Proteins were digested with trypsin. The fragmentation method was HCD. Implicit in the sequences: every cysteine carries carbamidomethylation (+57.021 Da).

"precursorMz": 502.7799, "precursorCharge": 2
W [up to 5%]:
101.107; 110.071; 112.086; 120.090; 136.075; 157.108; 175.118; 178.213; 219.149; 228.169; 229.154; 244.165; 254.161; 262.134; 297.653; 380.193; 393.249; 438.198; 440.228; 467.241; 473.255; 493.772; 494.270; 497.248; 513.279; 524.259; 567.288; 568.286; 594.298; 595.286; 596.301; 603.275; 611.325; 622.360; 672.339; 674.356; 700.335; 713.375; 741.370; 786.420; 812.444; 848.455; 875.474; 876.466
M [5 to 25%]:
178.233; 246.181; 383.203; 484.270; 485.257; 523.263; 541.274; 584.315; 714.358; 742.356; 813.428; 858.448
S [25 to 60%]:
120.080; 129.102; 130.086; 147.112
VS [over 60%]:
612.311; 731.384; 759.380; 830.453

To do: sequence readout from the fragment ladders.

Precursor (2+) at m/z 502.7799: neutral mass 1003.545 Da.

Series: y; read from: C-terminus; start: water plus a proton (19.018):
y1 147.112: +128.094 = K
y2 246.181: +99.069 = V
y3 393.249: +147.068 = F
y? 622.360: +229.111 = a gap that fits Q + T (order open)
y? 848.455: +226.095 = a gap that fits E + P (order open)
Difference between MH+ and the last y ion: 156.10 = R

b series, reading in from the N-terminus, initial value a proton (1.007):
b2 254.161: +253.154 = a gap that fits P + R (order open)
b3 383.203: +129.042 = E
b4 440.228: +57.025 = G
b5 541.274: +101.046 = T
b6 612.311: +71.037 = A
b7 759.380: +147.069 = F
b8 858.448: +99.068 = V
How far from the last b ion to MH+ minus water? 128.09 = K

Across the two ladders, b 254.161 to the complement of y 848.455: 97.06 = P

Assigned peptide RPEGTAFVK, theoretical mass 1003.545 Da.

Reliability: 99%
Labelled peaks: 147.112 -> y1+; 246.181 -> y2+; 393.249 -> y3+; 622.360 -> y6+; 848.455 -> y8+; 254.161 -> b2+; 383.203 -> b3+; 440.228 -> b4+; 541.274 -> b5+; 612.311 -> b6+; 759.380 -> b7+; 380.193 -> b7++; 858.448 -> b8+; 129.102 -> y1-H2O+; 130.086 -> y1-NH3+; 228.169 -> y2-H2O+; 229.154 -> y2-NH3+; 830.453 -> y8-H2O+; 523.263 -> b5-H2O+; 262.134 -> b5-H2O++; 594.298 -> b6-H2O+; 595.286 -> b6-NH3+; 297.653 -> b6-H2O++; 741.370 -> b7-H2O+; 742.356 -> b7-NH3+; 513.279 -> a5+; 584.315 -> a6+; 731.384 -> a7+; 493.772 -> prec-H2O++; 494.270 -> prec-NH3++; 603.275 -> internal PEGTAF; 101.107 -> immonium K; 112.086 -> immonium R-NH3; 120.080 -> immonium F